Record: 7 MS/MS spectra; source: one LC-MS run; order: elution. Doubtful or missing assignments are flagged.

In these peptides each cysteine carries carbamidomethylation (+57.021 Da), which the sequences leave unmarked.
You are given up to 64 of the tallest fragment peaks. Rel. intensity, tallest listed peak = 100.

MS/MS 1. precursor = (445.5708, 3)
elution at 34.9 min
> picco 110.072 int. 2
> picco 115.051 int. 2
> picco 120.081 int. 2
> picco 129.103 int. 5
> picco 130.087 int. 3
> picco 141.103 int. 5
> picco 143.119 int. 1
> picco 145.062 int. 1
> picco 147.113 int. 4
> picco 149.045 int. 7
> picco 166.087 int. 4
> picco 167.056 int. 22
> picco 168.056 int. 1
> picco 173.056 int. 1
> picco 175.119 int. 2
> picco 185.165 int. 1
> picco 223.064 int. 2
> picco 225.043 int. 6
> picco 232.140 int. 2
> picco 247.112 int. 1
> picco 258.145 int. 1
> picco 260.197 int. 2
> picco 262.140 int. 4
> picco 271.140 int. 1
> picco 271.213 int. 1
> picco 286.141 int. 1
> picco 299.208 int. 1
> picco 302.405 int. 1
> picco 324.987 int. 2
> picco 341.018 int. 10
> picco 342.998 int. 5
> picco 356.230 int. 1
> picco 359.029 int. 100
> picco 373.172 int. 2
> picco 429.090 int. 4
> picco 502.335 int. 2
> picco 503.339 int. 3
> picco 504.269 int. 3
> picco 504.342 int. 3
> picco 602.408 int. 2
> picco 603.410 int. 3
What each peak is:
- 147.113: y1
- 262.140: y2
- 504.269: y4
- 247.112: b2
- 129.103: y1-18
- 130.087: y1-17
- 373.172: y3-18
Peptide candidates:
1) VM[Oxidation]AGTLK[GG]LEDK (prob. 90%)

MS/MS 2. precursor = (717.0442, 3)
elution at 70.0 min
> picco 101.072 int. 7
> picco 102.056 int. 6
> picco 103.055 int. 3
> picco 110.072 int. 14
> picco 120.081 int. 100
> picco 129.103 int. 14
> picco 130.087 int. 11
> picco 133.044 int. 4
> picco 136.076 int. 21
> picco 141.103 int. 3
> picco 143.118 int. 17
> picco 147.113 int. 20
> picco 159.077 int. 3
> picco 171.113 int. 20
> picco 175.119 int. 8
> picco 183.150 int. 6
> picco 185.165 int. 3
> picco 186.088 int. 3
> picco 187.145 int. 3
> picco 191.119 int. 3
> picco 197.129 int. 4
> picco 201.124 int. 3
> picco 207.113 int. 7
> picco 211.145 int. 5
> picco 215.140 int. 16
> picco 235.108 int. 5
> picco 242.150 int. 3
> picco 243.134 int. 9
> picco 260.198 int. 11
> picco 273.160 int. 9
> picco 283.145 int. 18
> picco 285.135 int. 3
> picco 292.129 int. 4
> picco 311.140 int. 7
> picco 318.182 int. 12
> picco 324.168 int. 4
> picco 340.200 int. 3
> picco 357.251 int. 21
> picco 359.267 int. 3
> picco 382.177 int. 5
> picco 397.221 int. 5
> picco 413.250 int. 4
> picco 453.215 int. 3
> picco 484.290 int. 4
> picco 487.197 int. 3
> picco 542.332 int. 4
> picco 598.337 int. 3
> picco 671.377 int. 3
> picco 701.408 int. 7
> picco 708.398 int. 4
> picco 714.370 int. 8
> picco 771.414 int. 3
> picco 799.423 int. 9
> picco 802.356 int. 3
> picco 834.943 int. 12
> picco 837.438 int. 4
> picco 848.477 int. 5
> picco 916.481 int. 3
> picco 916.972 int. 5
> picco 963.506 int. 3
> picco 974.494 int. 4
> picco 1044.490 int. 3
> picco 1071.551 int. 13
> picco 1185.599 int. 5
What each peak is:
- 147.113: y1
- 260.198: y2
- 359.267: y3
- 708.398: y6
- 837.438: y7
- 974.494: y8
- 1071.551: y9
- 1185.599: y10
- 714.370: y11(2+)
- 799.423: y13(2+)
- 834.943: y14(2+)
- 916.481: y15(2+)
- 171.113: b2
- 318.182: b3
- 129.103: y1-18
- 130.087: y1-17
- 143.118: a2
- 207.113: internal YA-28
- 235.108: internal YA
- 242.150: internal AGL
- 283.145: internal FY-28
- 292.129: internal YAG
- 311.140: internal FY
- 382.177: internal AFY
- 413.250: internal GLK[GG]
- 453.215: internal AFYA
- 484.290: internal AGLK[GG]
- 487.197: internal HEGY
- 102.056: immonium E
- 110.072: immonium H
- 120.081: immonium F
- 136.076: immonium Y
Peptide candidates:
1) VAFYAGLK[GG]NPHEGYEVLK (prob. 99%)

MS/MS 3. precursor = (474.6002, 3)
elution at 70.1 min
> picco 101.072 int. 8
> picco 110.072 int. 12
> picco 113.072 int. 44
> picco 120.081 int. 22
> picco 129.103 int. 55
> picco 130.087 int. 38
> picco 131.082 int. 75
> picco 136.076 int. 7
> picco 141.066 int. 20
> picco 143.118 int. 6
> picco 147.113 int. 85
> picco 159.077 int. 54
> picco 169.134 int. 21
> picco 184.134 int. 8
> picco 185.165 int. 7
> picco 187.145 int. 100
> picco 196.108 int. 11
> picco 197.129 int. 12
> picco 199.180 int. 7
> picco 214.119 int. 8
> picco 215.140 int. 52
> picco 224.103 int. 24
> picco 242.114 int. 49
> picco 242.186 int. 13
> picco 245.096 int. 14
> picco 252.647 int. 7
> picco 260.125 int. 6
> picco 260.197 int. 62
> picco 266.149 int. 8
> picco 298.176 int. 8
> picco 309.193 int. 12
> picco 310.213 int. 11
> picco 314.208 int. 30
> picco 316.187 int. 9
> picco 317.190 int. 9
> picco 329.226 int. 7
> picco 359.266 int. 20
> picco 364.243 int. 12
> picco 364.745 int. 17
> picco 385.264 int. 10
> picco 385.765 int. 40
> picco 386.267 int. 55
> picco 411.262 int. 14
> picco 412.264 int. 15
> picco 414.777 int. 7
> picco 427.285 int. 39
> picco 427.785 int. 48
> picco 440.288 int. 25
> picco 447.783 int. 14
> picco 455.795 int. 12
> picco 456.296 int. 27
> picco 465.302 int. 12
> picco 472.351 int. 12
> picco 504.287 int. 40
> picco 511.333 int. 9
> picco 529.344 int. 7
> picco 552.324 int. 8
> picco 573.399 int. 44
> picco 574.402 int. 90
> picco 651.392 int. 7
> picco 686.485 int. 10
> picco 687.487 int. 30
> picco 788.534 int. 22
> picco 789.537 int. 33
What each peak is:
- 147.113: y1
- 260.197: y2
- 504.287: y4
- 252.647: y4(2+)
- 159.077: b2
- 129.103: y1-18
- 130.087: y1-17
- 242.186: y2-18
- 440.288: y4-64
- 141.066: b2-18
- 131.082: a2
- 298.176: internal TVP
- 120.081: immonium F
Peptide candidates:
1) GTLGK[GG]FTVPM[Oxidation]LK (prob. 90%)

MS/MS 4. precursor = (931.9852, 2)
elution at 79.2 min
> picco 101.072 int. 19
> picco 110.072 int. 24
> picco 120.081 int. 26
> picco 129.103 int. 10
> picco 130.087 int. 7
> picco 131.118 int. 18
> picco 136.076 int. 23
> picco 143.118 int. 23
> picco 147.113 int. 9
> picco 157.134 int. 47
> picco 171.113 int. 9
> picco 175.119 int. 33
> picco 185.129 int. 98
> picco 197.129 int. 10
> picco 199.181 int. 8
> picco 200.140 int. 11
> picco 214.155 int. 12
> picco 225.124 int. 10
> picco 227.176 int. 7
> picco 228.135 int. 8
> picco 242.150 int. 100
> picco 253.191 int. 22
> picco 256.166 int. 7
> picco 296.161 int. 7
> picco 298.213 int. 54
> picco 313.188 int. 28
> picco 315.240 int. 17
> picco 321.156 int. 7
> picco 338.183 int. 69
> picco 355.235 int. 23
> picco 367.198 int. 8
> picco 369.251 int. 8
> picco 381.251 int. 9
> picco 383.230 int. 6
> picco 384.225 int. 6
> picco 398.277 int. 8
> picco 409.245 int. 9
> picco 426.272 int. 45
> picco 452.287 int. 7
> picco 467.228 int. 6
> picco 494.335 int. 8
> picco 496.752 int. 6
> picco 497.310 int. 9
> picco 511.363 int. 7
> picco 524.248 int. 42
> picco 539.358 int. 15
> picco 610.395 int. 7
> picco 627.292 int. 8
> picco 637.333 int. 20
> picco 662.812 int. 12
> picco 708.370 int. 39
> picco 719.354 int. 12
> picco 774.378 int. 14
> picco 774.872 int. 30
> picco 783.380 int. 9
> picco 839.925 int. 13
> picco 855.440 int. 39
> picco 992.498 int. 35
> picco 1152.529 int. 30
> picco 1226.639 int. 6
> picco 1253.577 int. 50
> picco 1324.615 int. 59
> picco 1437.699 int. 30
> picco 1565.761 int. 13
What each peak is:
- 175.119: y1
- 338.183: y2
- 467.228: y3
- 524.248: y4
- 637.333: y5
- 708.370: y6
- 855.440: y7
- 992.498: y8
- 496.752: y8(2+)
- 1152.529: y9
- 1253.577: y10
- 627.292: y10(2+)
- 1324.615: y11
- 662.812: y11(2+)
- 1437.699: y12
- 719.354: y12(2+)
- 1565.761: y13
- 783.380: y13(2+)
- 839.925: y14(2+)
- 185.129: b2
- 298.213: b3
- 426.272: b4
- 539.358: b5
- 610.395: b6
- 1226.639: b11
- 321.156: y2-17
- 774.378: y13-18(2+)
- 774.872: y13-17(2+)
- 409.245: b4-17
- 157.134: a2
- 398.277: a4
- 511.363: a5
- 143.118: internal LG-28
- 171.113: internal LG
- 199.181: internal LI-28
- 214.155: internal IQ-28
- 227.176: internal LI
- 242.150: internal IQ
- 313.188: internal QLA
- 355.235: internal LIQ
- 101.072: immonium Q
- 110.072: immonium H
- 120.081: immonium F
- 136.076: immonium Y
Peptide candidates:
1) ALIQLATCHFALGEYR (prob. 99%)

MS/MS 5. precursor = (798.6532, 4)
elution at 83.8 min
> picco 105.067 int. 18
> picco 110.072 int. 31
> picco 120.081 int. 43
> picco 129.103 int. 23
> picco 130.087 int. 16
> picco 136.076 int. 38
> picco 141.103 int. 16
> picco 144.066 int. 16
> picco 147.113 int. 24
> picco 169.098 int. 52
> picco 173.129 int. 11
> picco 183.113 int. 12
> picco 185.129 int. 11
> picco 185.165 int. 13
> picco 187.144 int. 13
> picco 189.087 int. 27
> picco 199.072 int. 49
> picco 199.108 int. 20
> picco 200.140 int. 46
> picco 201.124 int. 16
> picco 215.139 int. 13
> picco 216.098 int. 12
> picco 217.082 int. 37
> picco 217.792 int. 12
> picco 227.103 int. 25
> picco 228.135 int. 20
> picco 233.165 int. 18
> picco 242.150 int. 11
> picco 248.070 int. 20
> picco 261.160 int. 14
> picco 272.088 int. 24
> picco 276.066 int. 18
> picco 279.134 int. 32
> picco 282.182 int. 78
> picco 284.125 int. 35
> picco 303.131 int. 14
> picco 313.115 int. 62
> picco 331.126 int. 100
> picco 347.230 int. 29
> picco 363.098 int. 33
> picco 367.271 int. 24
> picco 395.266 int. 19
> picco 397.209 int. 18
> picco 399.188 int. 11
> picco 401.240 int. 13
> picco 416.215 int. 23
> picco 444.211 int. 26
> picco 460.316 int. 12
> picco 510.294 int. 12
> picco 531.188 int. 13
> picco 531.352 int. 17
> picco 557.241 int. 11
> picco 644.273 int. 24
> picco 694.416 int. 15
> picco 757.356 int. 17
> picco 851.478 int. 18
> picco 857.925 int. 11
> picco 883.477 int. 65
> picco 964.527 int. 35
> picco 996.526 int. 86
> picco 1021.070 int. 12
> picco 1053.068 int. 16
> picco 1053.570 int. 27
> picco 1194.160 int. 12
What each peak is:
- 147.113: y1
- 347.230: y3
- 460.316: y4
- 531.352: y5
- 694.416: y6
- 883.477: y15(2+)
- 996.526: y17(2+)
- 1053.068: y18(2+)
- 217.082: b2
- 331.126: b3
- 444.211: b4
- 129.103: y1-18
- 130.087: y1-17
- 851.478: y15-64(2+)
- 964.527: y17-64(2+)
- 1021.070: y18-64(2+)
- 199.072: b2-18
- 313.115: b3-18
- 189.087: a2
- 303.131: a3
- 416.215: a4
- 141.103: internal PA-28
- 169.098: internal PA
- 173.129: internal IS-28
- 183.113: internal IS-18
- 185.129: internal AL
- 199.108: internal PE-28
- 200.140: internal NI-28
- 201.124: internal IS
- 216.098: internal TN
- 227.103: internal PE
- 228.135: internal NI
- 248.070: internal SC
- 276.066: internal CD
- 282.182: internal PAL
- 284.125: internal DPA
- 363.098: internal SCD
- 395.266: internal PALL
- 397.209: internal DPAL
- 110.072: immonium H
- 136.076: immonium Y
- 1053.570: y18(2+) 13C
Peptide candidates:
1) DTNISCDPALLPEPNHVM[Oxidation]LNHLYALSIK (prob. 90%)

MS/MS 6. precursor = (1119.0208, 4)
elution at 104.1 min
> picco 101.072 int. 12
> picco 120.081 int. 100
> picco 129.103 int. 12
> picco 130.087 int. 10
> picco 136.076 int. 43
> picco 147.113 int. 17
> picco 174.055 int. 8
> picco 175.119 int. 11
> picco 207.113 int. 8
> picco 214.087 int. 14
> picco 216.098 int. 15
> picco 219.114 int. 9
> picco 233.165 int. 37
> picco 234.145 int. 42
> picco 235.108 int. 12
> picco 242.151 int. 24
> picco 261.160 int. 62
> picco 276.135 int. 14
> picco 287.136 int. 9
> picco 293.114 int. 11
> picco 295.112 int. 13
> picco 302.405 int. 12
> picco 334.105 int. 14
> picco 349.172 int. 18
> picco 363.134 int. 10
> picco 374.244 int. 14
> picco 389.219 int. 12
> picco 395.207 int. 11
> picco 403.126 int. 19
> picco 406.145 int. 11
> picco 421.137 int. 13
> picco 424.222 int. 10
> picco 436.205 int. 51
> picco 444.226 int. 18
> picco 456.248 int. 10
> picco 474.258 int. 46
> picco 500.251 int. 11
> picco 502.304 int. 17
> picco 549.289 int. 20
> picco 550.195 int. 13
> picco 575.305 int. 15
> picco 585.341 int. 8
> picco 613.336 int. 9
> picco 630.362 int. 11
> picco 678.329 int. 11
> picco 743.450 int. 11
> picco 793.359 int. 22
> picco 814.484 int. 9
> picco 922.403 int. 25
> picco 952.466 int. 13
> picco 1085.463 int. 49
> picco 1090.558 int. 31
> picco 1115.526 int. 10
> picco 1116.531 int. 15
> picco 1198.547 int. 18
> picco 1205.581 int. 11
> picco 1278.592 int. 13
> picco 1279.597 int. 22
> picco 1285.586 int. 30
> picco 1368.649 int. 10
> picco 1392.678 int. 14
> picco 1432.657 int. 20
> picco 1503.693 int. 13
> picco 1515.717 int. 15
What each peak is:
- 147.113: y1
- 234.145: y2
- 349.172: y3
- 436.205: y4
- 549.289: y5
- 678.329: y6
- 793.359: y7
- 922.403: y8
- 1085.463: y9
- 1198.547: y10
- 1285.586: y11
- 1432.657: y12
- 1503.693: y13
- 261.160: b2
- 374.244: b3
- 502.304: b4
- 630.362: b6
- 743.450: b7
- 814.484: b8
- 129.103: y1-18
- 130.087: y1-17
- 613.336: b6-17
- 233.165: a2
- 207.113: internal AY-28
- 216.098: internal SQ
- 235.108: internal AY
- 242.151: internal LQ
- 287.136: internal SQA
- 293.114: internal YE
- 295.112: internal FM[Oxidation]
- 363.134: internal M[Oxidation]SQ
- 389.219: internal FLQ
- 101.072: immonium Q
- 120.081: immonium F
- 136.076: immonium Y
Peptide candidates:
1) LFLQGALAAGEIGFENHETVAYEFM[Oxidation]SQAFSLYEDEISDSK (prob. 90%)
Probable co-eluting peptide: AFGFSVIFYDPYLQDGIER (2+, m/z 1119.06): y1 175.119, b2 219.114, b3 276.135, y9 1090.558, y10 1205.581, y11 1368.649, y12 1515.717

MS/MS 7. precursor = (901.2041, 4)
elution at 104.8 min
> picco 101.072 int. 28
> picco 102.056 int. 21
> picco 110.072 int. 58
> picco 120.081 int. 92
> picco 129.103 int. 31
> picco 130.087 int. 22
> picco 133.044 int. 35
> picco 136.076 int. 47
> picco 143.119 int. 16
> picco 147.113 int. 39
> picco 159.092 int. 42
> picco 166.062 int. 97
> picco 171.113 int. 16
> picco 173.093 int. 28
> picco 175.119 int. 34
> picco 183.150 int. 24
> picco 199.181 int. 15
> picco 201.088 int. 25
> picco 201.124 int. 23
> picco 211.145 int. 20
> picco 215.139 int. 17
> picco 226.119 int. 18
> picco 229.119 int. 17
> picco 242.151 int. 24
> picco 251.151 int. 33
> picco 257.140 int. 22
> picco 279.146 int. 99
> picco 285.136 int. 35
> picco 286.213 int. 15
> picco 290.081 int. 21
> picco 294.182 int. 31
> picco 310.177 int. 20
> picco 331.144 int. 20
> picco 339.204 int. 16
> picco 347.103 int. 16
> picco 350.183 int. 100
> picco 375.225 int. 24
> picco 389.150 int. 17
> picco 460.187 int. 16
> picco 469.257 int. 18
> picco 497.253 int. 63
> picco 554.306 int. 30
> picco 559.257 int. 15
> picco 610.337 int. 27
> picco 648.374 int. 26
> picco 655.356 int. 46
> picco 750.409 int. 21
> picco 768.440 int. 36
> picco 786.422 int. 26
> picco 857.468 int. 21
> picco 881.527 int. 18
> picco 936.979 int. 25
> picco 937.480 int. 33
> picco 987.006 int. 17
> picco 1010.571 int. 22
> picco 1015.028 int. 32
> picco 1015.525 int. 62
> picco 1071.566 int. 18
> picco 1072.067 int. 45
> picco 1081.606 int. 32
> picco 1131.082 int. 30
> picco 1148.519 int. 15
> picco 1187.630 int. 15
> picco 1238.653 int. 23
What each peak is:
- 147.113: y1
- 375.225: y3
- 750.409: y6
- 1015.525: y25(3+)
- 129.103: y1-18
- 130.087: y1-17
- 786.422: y14-17(2+)
- 101.072: immonium Q
- 102.056: immonium E
- 120.081: immonium F
- 136.076: immonium Y
- 159.092: immonium W
Peptide candidates:
1) WDQQYVIQLTSM[Oxidation]FK[GG]DVPLTAEEVEFVVEK (prob. 40%)
2) WDQQYVIQLTSM[Oxidation]FKDVPLTAEEVEFVVEK[GG] (prob. 10%)
3) TASYDEHFRPEKLREWPEPESVSLMEVLAR (prob. 5%)
Probable co-eluting peptide: LGCEVLGVSVDSQFTHLAWINTPR (3+, m/z 900.46): b2 171.113, y1 175.119, b3 331.144, b4 460.187, b5 559.257, y7 857.468

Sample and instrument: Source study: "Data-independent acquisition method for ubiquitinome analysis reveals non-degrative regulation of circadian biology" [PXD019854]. Sample source (organism): Homo sapiens. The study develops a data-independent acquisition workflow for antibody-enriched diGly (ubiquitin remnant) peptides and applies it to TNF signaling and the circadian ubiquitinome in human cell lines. Recorded for this sample: strain: U2OS; material: cells; treatment: MG132 (proteasome inhibitor); dose: 10 µM; time: 4 h; medium: DMEM with 10% fetal bovine serum; extract: diGly (K-ε-GG) antibody enrichment; fraction: pool P1. The proteins had been digested by trypsin. Mass spectrometer: Q Exactive. Fragmentation method: HCD.